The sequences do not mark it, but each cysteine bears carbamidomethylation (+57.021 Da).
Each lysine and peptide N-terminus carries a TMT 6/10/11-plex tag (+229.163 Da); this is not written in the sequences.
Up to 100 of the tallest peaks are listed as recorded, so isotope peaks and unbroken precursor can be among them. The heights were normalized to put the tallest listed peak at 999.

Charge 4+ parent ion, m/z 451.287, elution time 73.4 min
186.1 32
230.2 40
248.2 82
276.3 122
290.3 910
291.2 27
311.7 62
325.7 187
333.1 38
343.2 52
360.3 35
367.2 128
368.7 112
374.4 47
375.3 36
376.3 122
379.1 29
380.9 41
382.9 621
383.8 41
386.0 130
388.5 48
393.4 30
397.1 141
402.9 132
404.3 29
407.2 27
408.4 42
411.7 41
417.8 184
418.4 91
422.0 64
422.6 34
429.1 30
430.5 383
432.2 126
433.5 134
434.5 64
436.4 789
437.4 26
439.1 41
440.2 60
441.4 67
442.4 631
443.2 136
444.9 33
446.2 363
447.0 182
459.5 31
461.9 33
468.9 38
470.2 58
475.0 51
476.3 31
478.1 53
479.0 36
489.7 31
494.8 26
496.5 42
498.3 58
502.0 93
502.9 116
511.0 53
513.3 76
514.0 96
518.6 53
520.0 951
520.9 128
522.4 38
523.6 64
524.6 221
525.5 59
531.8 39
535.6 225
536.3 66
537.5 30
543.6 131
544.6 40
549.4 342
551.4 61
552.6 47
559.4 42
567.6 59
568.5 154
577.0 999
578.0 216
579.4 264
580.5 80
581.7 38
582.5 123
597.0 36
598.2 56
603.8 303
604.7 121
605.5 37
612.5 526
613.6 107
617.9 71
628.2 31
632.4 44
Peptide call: LVHANFGTKK - almost certain
PTMs: only the fixed ones | Chemical formula: C75[13C]12H143N18[15N]3O19 | Matched intensity: 41% | Backbone bonds with an ion: 7 of 9 | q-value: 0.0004 | From protein: Transferrin receptor protein 1 (TFRC, P02786) | Position in protein: 232-241
Matched peaks: 290.3 -> b3^2+; 325.7 -> b4^2+; 343.2 -> b1; 376.3 -> y1; 382.9 -> b5^2+; 442.4 -> b2; 520.0 -> y5^2+; 535.6 -> b8^2+; 577.0 -> y6^2+; 579.4 -> b3; 580.5 -> b3 iso1; 612.5 -> y7^2+

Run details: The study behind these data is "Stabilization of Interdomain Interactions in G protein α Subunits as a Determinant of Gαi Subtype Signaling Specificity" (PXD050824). Source organism: Homo sapiens. Proteins were subjected to digestion with trypsin. Acquisition details: instrument Orbitrap Fusion, fragmentation CID. Fragment masses are of low resolution, good to about 0.5 m/z.